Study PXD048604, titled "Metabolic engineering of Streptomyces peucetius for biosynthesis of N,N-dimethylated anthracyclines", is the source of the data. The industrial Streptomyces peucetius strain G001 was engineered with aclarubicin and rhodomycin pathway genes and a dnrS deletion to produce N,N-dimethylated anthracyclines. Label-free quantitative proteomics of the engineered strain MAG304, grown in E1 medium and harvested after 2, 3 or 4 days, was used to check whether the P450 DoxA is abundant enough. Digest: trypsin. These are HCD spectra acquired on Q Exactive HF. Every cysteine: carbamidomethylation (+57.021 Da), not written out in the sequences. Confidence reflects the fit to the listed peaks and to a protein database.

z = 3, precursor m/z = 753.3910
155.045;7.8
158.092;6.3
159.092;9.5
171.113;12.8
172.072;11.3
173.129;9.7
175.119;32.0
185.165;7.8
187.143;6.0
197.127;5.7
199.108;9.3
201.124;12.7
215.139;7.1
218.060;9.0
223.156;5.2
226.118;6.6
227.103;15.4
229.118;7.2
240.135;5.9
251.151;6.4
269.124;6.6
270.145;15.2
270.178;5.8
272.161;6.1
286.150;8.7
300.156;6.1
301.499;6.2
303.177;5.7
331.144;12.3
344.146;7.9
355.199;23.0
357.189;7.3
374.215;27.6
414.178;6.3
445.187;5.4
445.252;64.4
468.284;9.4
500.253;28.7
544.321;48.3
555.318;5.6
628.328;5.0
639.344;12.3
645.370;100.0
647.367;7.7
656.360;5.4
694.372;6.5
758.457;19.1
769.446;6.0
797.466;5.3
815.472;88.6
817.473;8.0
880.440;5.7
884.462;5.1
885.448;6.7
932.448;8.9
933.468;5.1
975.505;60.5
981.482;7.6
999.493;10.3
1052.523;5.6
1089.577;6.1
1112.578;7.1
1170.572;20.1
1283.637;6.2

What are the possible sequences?
GNPEKISTLDDLCGLTVAAQR, probability 98%

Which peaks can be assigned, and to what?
{"y6": 645.370, "y8": 815.472, "y4": 445.252, "y9": 975.505, "y5": 544.321, "y1": 175.119, "y3": 374.215, "internal PEK": 355.199, "b11": 1170.572, "y7": 758.457, "internal PE": 227.103, "internal GL": 171.113, "internal IS": 201.124, "internal LCG": 331.144, "b6": 639.344, "b2": 172.072, "internal IS-28": 173.129, "internal PEKI": 468.284, "internal PE-28": 199.108, "internal CG": 218.060, "y2-17": 286.150, "internal LDD": 344.146, "b2-17": 155.045, "y3-17": 357.189, "internal LD": 229.118, "internal TL": 215.139, "b3": 269.124, "y1-17": 158.092, "b12": 1283.637, "internal GLT": 272.161, "internal TL-28": 187.143, "y2": 303.177, "internal TL-18": 197.127, "internal PEKIS": 555.318, "internal PEKIST": 656.360, "y8-18": 797.466}

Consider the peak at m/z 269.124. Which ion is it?
The ion observed at m/z 269.124 is b3. It represents the first 3 residues (GNP), charge 1+.